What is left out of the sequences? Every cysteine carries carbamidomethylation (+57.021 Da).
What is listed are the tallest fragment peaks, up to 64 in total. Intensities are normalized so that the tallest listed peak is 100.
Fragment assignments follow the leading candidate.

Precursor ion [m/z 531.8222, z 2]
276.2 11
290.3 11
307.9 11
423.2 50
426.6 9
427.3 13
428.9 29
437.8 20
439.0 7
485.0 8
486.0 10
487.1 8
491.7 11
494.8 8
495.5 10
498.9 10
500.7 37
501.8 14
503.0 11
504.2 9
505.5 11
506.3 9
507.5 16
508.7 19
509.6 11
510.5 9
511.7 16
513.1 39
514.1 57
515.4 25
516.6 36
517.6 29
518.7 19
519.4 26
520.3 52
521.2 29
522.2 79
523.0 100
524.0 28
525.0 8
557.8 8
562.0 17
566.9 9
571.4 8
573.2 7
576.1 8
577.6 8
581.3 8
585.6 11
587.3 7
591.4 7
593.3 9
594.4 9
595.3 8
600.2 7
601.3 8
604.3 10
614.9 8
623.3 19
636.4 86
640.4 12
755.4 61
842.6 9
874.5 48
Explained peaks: none
ID: not identified

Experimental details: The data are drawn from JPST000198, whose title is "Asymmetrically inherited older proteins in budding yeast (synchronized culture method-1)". The origin of the sample is Saccharomyces cerevisiae. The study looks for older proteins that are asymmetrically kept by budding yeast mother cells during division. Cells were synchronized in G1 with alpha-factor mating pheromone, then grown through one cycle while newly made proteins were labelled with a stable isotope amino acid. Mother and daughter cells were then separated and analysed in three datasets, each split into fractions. Experimental condition: material: daughter cells; treatment: alpha-factor synchronization; time: one cell cycle after G1 release; fraction: fraction 24. The digesting enzyme was trypsin. The spectra were recorded on LTQ Orbitrap. Fragment masses are of low resolution, good to about 0.5 m/z.